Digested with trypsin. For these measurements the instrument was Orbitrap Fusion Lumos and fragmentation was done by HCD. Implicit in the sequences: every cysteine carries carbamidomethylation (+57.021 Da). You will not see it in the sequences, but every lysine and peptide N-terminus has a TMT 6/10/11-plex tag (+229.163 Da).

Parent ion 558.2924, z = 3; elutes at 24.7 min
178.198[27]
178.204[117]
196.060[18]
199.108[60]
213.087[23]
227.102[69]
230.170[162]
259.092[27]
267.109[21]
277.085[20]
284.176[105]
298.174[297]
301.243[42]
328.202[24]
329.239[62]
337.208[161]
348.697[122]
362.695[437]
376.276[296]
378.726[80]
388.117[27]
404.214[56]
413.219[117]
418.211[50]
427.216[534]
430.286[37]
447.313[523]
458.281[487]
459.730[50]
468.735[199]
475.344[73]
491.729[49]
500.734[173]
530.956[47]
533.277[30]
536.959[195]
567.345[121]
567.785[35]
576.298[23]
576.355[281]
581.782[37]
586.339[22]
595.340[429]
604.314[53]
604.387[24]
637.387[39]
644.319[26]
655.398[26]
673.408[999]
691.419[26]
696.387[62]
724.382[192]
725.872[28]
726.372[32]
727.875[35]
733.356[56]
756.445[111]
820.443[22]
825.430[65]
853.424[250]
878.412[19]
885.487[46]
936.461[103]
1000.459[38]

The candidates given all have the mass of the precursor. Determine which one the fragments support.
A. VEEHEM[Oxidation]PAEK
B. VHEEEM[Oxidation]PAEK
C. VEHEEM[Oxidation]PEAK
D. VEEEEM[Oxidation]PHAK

C fits best. Matched fragment ions of the b and y series: 13 for A, 14 for B, 16 for C and 4 for D.

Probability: 99%
Matched peaks: 199.108 [PE-28 internal], 227.102 [PE internal], 230.170 [cleaved tag], 259.092 [EE internal], 267.109 [EH internal], 277.085 [EM[Oxidation] internal], 298.174 [b3^2], 301.243 [a1], 328.202 [y4-18^2], 329.239 [b1], 337.208 [y4^2], 362.695 [b4^2], 376.276 [y1], 418.211 [b5-18^2], 427.216 [b5^2], 430.286 [a2], 447.313 [y2], 458.281 [b2], 491.729 [b6-18^2], 500.734 [b6^2], 536.959 [prec-64^3], 567.345 [a3], 576.355 [y3], 595.340 [b3], 655.398 [y4-18], 673.408 [y4], 696.387 [a4], 724.382 [b4], 756.445 [y5-64], 820.443 [y5], 825.430 [a5], 853.424 [b5], 885.487 [y6-64], 936.461 [b6-64], 1000.459 [b6]